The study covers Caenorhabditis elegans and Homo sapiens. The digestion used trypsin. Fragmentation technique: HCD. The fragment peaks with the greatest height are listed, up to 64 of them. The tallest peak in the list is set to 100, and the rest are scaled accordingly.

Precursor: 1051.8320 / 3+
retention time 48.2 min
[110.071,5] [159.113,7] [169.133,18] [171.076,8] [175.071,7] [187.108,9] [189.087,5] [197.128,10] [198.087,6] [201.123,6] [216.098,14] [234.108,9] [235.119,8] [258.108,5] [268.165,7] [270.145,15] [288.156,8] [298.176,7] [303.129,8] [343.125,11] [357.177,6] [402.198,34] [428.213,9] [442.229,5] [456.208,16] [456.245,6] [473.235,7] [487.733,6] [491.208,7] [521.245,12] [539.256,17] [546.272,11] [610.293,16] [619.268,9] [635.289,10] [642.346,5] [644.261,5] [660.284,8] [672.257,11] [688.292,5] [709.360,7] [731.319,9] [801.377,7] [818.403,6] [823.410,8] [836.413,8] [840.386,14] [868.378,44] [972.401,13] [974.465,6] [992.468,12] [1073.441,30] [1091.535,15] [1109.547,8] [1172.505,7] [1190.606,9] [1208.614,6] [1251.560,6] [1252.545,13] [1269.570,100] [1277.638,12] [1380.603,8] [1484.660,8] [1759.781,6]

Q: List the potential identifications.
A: QSSGLYSLSSVVSVTSSSQPVTC[+45.9877]NVAHPATN, almost certain, 99%

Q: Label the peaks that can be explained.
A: 234.108 y(2) | 402.198 y(4) | 539.256 y(5) | 610.293 y(6) | 709.360 y(7) | 823.410 y(8) | 972.401 y(9) | 1073.441 y(10) | 1269.570 y(12) | 635.289 y(12)(2+) | 1484.660 y(14) | 1759.781 y(17) | 216.098 b(2) | 303.129 b(3) | 473.235 b(5) | 836.413 b(8) | 1109.547 b(11) | 1208.614 b(12) | 521.245 y(5)-H2O | 1251.560 y(12)-H2O | 1252.545 y(12)-NH3 | 1380.603 y(13)-NH3 | 198.087 b(2)-H2O | 343.125 b(4)-NH3 | 456.208 b(5)-NH3 | 619.268 b(6)-NH3 | 818.403 b(8)-H2O | 992.468 b(10)-H2O | 1091.535 b(11)-H2O | 1190.606 b(12)-H2O | 1277.638 b(13)-H2O | 159.113 SV-CO internal | 169.133 PV-CO internal | 171.076 TS-H2O internal | 175.071 SS internal | 187.108 SV internal | 189.087 TS internal | 197.128 PV internal | 201.123 SL internal | 235.119 HP internal | 270.145 PAT internal | 288.156 SLS internal | 298.176 PVT internal | 660.284 PVTC[+45.9877]NV internal | 110.071 immonium H

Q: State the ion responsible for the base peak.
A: Peak at m/z 1269.570, assigned y(12): the last 12 residues (PVTCNVAHPATN), charge 1+.

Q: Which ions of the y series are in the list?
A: y2, y4, y5, y6, y7, y8, y9, y10, y12, y14 and y17.